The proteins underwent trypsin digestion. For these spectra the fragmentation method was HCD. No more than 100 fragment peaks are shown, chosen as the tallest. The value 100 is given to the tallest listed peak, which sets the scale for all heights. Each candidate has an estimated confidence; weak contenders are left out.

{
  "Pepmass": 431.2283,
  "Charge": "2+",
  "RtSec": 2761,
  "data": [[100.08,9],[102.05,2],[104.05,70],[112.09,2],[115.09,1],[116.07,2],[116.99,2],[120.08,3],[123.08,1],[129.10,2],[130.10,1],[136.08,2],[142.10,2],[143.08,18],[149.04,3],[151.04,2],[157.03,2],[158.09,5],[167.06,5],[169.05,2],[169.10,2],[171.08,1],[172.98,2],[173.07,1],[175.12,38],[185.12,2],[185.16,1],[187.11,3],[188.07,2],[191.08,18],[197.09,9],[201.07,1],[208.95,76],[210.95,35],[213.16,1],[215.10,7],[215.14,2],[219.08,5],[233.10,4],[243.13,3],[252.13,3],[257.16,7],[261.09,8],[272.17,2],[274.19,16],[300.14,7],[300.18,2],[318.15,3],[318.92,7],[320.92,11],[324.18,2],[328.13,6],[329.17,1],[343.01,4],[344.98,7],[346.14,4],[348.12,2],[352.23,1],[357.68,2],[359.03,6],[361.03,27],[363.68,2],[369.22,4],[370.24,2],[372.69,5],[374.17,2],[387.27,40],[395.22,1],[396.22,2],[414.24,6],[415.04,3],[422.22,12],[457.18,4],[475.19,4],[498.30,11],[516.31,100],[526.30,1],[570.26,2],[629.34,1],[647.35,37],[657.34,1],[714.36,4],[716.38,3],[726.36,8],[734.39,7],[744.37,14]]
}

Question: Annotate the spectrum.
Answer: 516.31 [y(4)], 104.05 [Imm-M], 387.27 [y(3)], 175.12 [y(1)], 647.35 [y(5)], 191.08 [int(SM-CO)], 274.19 [y(2)], 422.22 [prec-H2O 2+], 498.30 [y(4)-H2O], 197.09 [b(2)-H2O], 100.08 [a(1)], 261.09 [int(ME)], 257.16 [y(2)-NH3], 734.39 [y(6)], 215.10 [b(2)], 328.13 [b(3)-H2O], 219.08 [int(SM)], 158.09 [y(1)-NH3], 233.10 [int(ME-CO)], 457.18 [b(4)-H2O], 346.14 [b(3)], 475.19 [b(4)], 318.15 [a(3)], 243.13 [int(EL)], 187.11 [a(2)], 716.38 [y(6)-H2O], 570.26 [b(5)-H2O], 370.24 [y(3)-NH3], 348.12 [int(SME)], 102.05 [Imm-E], 215.14 [int(EL-CO)], 374.17 [int(MEL)], 112.09 [Imm-R-NH3], 324.18 [y(5) 2+], 213.16 [int(LV)], 201.07 [int(SM-H2O)], 185.16 [int(LV-CO)], 629.34 [y(5)-H2O]

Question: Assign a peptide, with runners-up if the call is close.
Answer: [+27.9949]-VSMELVR - strong, 85%; alternatively none of these - very weak, 15%

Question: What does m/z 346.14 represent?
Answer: The signal at m/z 346.14 corresponds to b(3), namely the first 3 residues (VSM), charge 1+.

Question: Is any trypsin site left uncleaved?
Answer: No missed cleavages.

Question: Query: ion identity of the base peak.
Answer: The peak at m/z 516.31 is assigned to y(4), which represents the last 4 residues (ELVR), charge 1+.

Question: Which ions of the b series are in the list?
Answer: b2, b3 and b4.